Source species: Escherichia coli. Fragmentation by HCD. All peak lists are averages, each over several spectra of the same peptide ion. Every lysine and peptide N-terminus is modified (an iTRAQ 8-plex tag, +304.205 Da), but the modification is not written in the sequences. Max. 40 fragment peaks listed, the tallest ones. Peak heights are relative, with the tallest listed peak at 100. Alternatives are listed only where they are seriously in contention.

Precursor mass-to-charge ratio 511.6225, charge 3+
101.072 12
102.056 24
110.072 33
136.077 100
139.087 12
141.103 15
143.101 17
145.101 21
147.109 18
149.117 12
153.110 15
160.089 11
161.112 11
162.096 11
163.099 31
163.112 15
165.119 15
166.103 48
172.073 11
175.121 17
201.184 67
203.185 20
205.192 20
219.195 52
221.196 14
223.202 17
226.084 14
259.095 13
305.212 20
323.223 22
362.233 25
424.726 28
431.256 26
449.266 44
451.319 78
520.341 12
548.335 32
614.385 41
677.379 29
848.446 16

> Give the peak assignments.
451.319  y1 +K
614.385  y2 +Y
362.233  b1 +G
449.266  b2 +S
548.335  b3 +V
677.379  b4 +E
848.446  b6 +NG
431.256  b2-H2O
520.341  a3
102.056  imm E
136.077  imm Y
305.212  cleaved tag

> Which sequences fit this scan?
GSVENGAYK
Reliability: firm, 99%
Could also be: none

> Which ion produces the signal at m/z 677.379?
The ion b4 accounts for m/z 677.379: the first 4 residues (GSVE), charge 1+.